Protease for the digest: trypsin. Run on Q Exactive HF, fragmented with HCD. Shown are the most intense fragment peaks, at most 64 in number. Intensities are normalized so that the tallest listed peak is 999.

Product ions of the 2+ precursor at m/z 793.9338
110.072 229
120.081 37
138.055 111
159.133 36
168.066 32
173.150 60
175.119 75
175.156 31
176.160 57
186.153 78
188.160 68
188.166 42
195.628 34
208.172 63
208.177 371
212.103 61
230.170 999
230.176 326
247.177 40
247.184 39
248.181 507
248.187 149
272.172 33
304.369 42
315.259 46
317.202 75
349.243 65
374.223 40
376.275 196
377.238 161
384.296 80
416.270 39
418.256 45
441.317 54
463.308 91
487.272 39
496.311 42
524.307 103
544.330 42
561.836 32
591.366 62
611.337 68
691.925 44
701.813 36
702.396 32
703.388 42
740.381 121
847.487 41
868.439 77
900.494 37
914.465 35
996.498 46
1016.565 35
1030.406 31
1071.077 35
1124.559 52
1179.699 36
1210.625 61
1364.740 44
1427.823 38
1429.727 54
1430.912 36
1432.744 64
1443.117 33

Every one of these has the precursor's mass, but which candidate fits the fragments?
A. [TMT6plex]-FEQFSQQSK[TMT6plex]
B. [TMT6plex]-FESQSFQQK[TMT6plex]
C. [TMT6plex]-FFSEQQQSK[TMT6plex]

C, peptide [TMT6plex]-FFSEQQQSK[TMT6plex].

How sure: 99%
Peaks accounted for: imm. F (120.08), whole tag (230.17), a1 (349.24), y1 (376.28), b1 (377.24), y2 (463.31), a2 (496.31), b2 (524.31), y3 (591.37), b3 (611.34), y4-17 (702.40), b4 (740.38), y5 (847.49), b5 (868.44), b6 (996.50), b7 (1124.56), y8 (1210.63)